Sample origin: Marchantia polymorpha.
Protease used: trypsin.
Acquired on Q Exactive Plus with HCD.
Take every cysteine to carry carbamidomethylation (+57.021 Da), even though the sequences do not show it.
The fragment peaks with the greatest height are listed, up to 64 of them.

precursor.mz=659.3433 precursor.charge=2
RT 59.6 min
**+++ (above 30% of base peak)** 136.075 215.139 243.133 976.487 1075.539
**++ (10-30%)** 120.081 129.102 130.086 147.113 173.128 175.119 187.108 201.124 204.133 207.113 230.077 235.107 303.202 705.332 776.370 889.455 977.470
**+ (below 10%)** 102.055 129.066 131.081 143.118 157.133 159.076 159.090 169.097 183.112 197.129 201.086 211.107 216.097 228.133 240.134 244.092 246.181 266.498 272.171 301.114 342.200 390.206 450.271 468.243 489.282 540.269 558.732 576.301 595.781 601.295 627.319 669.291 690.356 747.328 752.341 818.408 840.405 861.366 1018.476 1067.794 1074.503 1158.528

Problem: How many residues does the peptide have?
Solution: Residue count: 12.

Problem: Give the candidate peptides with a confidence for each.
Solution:
- IEVSAQNSWVGK - 0.99

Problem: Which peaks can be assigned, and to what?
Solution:
- 147.113: y1
- 204.133: y2
- 303.202: y3
- 489.282: y4
- 690.356: y6
- 818.408: y7
- 889.455: y8
- 976.487: y9
- 1075.539: y10
- 243.133: b2
- 342.200: b3
- 129.102: y1-H2O
- 130.086: y1-NH3
- 187.108: y2-NH3
- 215.139: a2
- 131.081: internal SA-CO
- 159.076: internal SA
- 102.055: immonium E
- 159.090: immonium W

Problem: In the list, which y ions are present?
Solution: y1, y2, y3, y4, y6, y7, y8, y9 and y10.